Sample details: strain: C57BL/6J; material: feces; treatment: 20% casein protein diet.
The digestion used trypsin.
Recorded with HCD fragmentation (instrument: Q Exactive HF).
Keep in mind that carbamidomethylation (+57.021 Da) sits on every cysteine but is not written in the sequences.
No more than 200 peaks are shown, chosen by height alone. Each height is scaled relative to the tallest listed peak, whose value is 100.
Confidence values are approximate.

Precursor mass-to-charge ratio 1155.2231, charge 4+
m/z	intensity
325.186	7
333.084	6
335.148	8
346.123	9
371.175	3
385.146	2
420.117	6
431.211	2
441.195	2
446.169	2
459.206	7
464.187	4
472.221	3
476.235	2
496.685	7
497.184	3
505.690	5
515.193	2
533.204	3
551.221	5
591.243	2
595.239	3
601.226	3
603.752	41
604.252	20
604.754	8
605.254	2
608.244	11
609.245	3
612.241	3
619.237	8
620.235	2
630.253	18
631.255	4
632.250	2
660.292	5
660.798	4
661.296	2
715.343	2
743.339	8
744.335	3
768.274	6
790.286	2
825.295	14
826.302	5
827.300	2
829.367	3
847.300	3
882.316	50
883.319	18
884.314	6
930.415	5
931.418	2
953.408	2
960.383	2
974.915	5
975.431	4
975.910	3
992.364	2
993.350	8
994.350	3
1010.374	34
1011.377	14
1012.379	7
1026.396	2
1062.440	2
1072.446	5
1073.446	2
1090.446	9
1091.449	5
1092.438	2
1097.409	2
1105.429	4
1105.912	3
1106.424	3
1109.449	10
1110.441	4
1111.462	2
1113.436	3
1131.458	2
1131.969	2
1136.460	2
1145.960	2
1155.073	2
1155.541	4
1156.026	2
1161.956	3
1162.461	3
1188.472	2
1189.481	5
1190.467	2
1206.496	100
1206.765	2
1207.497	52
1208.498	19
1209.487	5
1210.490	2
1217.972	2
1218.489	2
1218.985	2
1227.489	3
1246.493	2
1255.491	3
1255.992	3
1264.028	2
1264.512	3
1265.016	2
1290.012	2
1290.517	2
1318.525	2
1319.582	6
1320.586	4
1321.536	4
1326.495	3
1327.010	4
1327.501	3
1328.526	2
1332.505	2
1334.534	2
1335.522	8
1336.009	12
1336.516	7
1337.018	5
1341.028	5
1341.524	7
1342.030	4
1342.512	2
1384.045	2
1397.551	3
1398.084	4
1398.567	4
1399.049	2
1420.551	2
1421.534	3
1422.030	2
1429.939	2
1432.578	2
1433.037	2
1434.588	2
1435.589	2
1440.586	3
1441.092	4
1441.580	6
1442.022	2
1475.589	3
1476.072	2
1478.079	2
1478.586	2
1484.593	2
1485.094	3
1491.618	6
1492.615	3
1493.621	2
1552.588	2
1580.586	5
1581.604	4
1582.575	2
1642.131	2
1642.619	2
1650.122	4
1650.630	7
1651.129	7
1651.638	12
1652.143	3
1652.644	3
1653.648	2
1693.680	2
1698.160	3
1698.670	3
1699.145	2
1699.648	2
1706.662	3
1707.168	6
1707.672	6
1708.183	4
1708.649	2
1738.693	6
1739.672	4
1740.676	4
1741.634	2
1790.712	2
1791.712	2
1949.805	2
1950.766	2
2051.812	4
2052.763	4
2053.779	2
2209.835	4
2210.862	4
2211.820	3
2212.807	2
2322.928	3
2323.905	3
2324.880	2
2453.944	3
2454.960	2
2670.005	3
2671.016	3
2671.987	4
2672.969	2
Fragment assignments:
| m/z | ion |
|---|---|
| 1206.496 | y11 |
| 1207.497 | y11+i |
| 882.316 | y8 |
| 603.752 | y11^2 |
| 1010.374 | y9 |
| 604.252 | y11^2+i |
| 1208.498 | y11+2i |
| 630.253 | int PLSCGD |
| 883.319 | y8+i |
| 1011.377 | y9+i |
| 825.295 | y7 |
| 1651.638 | b28^2+3i |
| 608.244 | y5 |
| 1109.449 | y10 |
| 1090.446 | b9 |
| 346.123 | b3 |
| 604.754 | y11^2+2i |
| 993.350 | y9-NH3 |
| 335.148 | y2 |
| 619.237 | b5 |
| 1335.522 | b22^2 |
| 325.186 | int PVQ |
| 459.206 | b4 |
| 496.685 | y9-H2O^2 |
| 1650.630 | b28^2+i |
| 1651.129 | b28^2+2i |
| 1012.379 | y9+2i |
| 333.084 | int CGD |
| 420.117 | int SCGD |
| 1738.693 | y16 |
| 768.274 | y6 |
| 1319.582 | y12 |
| 1491.618 | y14 |
| 660.292 | y12^2 |
| 505.690 | y9^2 |
| 974.915 | y18^2 |
| 1189.481 | y11-NH3 |
| 1072.446 | b9-H2O |
| 930.415 | b8 |
| 826.302 | y7+i |
| 1091.449 | b9+i |
| 551.221 | y4 |
| 464.187 | y3 |
| 1441.092 | b24^2+i |
| 1650.122 | b28^2 |
| 1320.586 | y12+i |
| 660.798 | y12^2+i |
| 631.255 | int PLSCGD+i |
| 472.221 | int CPLT |
| 2671.016 | b22+i |
| 1492.615 | y14+i |
| 371.175 | int LCP |
| 1440.586 | b24^2 |
| 595.239 | y11-NH3^2 |
| 1255.491 | b21^2 |
| 601.226 | b5-H2O |
| 994.350 | y9-NH3+i |
| 1475.589 | b25-NH3^2 |
| 2670.005 | b22 |
| 1698.160 | b29-NH3^2 |
| 829.367 | b7 |
| 1698.670 | b29-NH3^2+i |
| 609.245 | y5+i |
| 497.184 | y9-H2O^2+i |
| 1255.992 | b21^2+i |
| 992.364 | y9-H2O |
| 931.418 | b8+i |
| 1188.472 | y11-H2O |
| 1073.446 | b9-H2O+i |
| 605.254 | y11^2+3i |
| 1218.489 | b20-NH3^2 |
| 620.235 | b5+i |
| 591.243 | a5 |
| 1136.460 | b19-H2O^2 |
| 1218.985 | b20-NH3^2+i |
| 1246.493 | b21-H2O^2 |
| 441.195 | b4-H2O |
| 431.211 | a4 |
| 1217.972 | b20-H2O^2 |
| 1384.045 | b23^2 |
| 446.169 | int CGDL |
| 827.300 | y7+2i |
| 661.296 | y12^2+2i |
| 1493.621 | y14+2i |
ID: SEELCPLTCPPNSHYEQCSYGCPLSCGDLPVQGGCGSECR [99%]
Calculated monoisotopic mass: 4616.8528 Da
Explained intensity: 68%
Source protein: Mucin-2 (Fcgbp, E9Q9C6)
Precursor neutral mass: 4616.863 Da
Stretches of unproven order: S1-E3, P6-L7, P10-G21, S25-C26, G27-D28, C39-R40